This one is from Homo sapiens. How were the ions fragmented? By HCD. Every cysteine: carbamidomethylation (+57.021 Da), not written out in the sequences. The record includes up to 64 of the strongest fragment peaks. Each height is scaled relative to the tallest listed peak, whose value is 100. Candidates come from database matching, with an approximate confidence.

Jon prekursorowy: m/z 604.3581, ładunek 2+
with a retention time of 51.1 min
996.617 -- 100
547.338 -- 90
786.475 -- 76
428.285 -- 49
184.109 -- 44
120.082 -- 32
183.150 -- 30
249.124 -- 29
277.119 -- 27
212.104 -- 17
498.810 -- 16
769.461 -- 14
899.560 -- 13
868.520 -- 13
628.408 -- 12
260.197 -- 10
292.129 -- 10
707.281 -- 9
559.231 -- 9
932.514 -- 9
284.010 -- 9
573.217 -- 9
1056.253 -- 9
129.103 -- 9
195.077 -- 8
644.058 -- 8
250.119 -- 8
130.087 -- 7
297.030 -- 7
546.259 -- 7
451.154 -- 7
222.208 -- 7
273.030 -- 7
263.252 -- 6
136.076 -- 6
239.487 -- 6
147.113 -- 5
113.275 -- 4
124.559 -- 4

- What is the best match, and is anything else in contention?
  NPPIGTVTPALK
Estimated confidence: near certain
Other contenders: n/a

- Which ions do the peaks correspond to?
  {"y10": 996.617, "y11 2+": 547.338, "y8": 786.475, "y4": 428.285, "a2": 184.109, "b2": 212.104, "y10 2+": 498.810, "y9": 899.560, "y6": 628.408, "y2": 260.197, "b3-NH3": 292.129, "y1-H2O": 129.103, "b2-NH3": 195.077, "y1-NH3": 130.087, "y1": 147.113}

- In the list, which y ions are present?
  y1, y2, y4, y6, y8, y9, y10 and y11.

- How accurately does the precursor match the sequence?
  Taking 604.3559 as the calculated m/z, the error equals +3.7 ppm.

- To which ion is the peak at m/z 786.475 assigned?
  The peak at m/z 786.475 is assigned to y8, which represents the last 8 residues (GTVTPALK), charge 1+.